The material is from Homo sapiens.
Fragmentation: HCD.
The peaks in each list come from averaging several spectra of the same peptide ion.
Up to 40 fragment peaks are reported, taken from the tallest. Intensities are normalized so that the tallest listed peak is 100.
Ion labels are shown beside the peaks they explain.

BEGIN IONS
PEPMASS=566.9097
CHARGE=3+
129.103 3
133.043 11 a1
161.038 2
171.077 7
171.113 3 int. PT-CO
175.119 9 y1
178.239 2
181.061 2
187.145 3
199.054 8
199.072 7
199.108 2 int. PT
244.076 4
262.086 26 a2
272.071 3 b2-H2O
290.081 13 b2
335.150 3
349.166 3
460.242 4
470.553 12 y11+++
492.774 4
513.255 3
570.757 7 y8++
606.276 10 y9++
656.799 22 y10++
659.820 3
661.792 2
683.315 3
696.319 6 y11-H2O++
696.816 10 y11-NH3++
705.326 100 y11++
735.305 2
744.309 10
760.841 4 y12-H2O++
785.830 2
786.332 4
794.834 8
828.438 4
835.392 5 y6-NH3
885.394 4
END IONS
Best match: C(+57.02)EPTAC(+57.02)QPTC(+57.02)YRR - 90%
Modifications: carbamidomethylation on C1, carbamidomethylation on C6 and carbamidomethylation on C10
Formula: C67H107N23O23S3
Matched intensity: 71%
Backbone bonds with an ion: 5 of 12
From protein: Keratin-associated protein 11-1 (KRTAP11-1, Q8IUC1)
Position in protein: 61-73